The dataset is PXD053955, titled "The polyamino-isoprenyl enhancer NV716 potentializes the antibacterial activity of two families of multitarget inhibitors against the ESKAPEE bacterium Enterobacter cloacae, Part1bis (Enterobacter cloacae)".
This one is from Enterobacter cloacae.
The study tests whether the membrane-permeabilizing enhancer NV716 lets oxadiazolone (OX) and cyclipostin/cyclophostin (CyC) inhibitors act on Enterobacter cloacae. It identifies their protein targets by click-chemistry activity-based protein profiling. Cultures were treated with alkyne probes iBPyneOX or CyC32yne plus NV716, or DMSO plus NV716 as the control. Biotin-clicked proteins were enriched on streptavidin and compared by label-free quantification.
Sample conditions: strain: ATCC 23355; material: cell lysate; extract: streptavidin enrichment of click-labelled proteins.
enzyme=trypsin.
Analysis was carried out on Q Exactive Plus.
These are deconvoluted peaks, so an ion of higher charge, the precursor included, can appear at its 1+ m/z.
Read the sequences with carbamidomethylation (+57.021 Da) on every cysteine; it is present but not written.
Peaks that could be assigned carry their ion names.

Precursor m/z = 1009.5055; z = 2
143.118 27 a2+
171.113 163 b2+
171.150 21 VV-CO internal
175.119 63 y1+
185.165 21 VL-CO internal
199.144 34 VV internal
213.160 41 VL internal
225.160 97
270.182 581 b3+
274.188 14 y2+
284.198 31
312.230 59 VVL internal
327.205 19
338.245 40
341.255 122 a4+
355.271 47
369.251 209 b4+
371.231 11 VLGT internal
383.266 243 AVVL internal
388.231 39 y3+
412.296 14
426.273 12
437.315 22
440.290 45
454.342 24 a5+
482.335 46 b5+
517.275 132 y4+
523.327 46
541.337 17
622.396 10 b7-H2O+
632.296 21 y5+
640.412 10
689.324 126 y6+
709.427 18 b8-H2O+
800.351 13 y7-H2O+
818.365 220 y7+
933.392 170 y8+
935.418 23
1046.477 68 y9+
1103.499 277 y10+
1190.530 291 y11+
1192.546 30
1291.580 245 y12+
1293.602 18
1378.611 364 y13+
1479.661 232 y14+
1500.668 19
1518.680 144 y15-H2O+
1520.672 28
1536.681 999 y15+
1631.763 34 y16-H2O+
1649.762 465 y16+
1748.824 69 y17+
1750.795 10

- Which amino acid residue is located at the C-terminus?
  That is arginine (R).

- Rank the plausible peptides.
  * VAVVLGTSTSGLDEGDENVR: 0.99

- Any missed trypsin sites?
  Missed cleavages: none.

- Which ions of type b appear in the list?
  b2, b3, b4 and b5.

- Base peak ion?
  mz=1536.681; ion=y15+; description=the last 15 residues (GTSTSGLDEGDENVR), charge 1+